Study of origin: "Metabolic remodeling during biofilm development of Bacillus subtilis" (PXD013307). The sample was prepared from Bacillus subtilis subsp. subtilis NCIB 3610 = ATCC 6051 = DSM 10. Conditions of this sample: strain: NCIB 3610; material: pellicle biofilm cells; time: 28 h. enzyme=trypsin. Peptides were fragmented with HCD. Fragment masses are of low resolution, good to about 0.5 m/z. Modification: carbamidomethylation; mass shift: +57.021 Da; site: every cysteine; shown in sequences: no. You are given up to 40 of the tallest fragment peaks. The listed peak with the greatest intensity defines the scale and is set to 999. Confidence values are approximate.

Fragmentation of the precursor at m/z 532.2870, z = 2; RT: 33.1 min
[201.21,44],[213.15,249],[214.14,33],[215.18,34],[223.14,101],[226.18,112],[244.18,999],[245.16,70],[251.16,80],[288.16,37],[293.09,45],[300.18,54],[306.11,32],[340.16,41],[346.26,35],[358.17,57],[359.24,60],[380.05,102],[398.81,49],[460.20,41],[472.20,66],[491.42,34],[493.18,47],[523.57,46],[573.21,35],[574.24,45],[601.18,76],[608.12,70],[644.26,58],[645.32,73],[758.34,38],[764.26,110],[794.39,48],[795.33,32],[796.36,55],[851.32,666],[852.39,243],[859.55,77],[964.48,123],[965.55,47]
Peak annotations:
ion	m/z
b2+	213.15
y2-H2O+	226.18
y2+	244.18
b3+	300.18
y3+	359.24
y4+	472.20
b5-H2O+	574.24
y5+	601.18
y6+	764.26
y7+	851.32
y7+ iso1	852.39
y8+	964.48
y8+ iso1	965.55
Ranking:
1. VLSYELDPK | almost certain
Modifications: none
Calculated mass: 1062.5597 Da
Precursor error: -0.3 ppm
Matched intensity: 67%
Bonds covered: 7 of 8